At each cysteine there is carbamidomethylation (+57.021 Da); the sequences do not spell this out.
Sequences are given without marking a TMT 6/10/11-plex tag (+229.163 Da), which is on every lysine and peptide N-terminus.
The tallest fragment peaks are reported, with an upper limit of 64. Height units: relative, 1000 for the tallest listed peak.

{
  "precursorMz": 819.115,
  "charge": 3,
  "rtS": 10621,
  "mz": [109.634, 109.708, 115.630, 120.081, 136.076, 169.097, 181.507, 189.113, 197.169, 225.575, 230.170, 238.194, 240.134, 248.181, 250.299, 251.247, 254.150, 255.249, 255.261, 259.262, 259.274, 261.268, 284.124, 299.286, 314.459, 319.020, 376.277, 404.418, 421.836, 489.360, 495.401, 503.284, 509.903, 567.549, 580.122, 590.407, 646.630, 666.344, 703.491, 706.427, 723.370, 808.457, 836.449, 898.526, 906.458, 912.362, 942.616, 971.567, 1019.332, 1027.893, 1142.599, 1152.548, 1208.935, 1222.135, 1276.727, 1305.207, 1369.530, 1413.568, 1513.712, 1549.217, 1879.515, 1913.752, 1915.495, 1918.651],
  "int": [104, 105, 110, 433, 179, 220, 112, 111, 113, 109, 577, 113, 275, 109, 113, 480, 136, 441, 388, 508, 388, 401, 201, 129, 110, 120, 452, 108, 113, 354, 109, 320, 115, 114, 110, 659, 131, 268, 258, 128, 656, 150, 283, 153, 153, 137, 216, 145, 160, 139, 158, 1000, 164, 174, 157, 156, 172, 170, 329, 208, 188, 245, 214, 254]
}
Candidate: LCYGLNSDFVDPAAITLK (0.99)
Molecular formula: C106[13C]8H181N23[15N]2O32S
Theoretical neutral mass: 2454.3234 Da
Explained intensity: 44%
Order not shown by the fragments: L1-C2, N6-D8, F9-D11, P12-A14
Assigned peaks: 376.277: y1 | 489.360: y2 | 590.407: y3 | 703.491: y4 | 942.616: y7 | 503.284: b2 | 666.344: b3 | 723.370: b4 | 836.449: b5 | 1152.548: b8 | 1513.712: b11 | 808.457: a5 | 240.134: int(PAA) | 284.124: int(DPA) | 120.081: F immonium | 136.076: Y immonium | 230.170: cleaved tag

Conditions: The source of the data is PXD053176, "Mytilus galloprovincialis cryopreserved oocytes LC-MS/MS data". Sample origin: Mytilus galloprovincialis. Sample details: material: oocytes; multiplexed conditions: seawater control, DMSO 1.5 M, ethylene glycol 1.5 M, each cryoprotectant with flash freezing or monitored slow freezing; fraction: 6. The enzyme used for digestion was trypsin. Note that the instrument was LTQ Orbitrap Elite.